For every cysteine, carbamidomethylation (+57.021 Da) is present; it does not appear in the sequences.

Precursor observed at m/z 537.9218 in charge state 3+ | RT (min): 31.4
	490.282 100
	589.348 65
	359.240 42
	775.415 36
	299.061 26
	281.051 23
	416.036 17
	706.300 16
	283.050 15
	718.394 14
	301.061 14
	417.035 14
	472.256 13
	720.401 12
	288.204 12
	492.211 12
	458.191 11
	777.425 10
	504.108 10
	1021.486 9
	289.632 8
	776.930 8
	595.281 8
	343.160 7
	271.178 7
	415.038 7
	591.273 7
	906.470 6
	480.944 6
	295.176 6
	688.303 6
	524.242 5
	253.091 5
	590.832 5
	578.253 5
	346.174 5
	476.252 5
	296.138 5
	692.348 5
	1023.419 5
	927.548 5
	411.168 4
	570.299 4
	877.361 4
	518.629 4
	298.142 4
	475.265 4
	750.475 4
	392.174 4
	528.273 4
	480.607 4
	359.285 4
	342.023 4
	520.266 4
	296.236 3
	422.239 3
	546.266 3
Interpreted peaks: 271.18 [y2-NH3]; 288.20 [y2]; 295.18 [y5 2+]; 343.16 [int(NEV)]; 359.24 [y3]; 458.19 [int(NEVD)]; 490.28 [y4]; 492.21 [b4]; 589.35 [y5]; 591.27 [b5]; 688.30 [b6-H2O]; 706.30 [b6]; 718.39 [y6]; 775.42 [y7]; 906.47 [y8]; 1021.49 [y9]; 1023.42 [b9]
Candidate peptides:
  TFNEVDMGEVMALR - 99%
Mods: none
Elemental formula: C68H110N18O23S2
Monoisotopic mass: 1610.7433 Da
Precursor error: +0.2 ppm
Matched intensity: 55%
Bond coverage: 9 of 13
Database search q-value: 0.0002
Species: Myxococcus xanthus
Observed mass: 1610.744 Da
Termini: one end was not made by the enzyme
Order not fixed by the main ion series: T1-E4, L13-R14

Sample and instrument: Source organism: Myxococcus xanthus DK 1622. The protease here was trypsin. How were the spectra acquired? On Orbitrap Exploris 480, using HCD.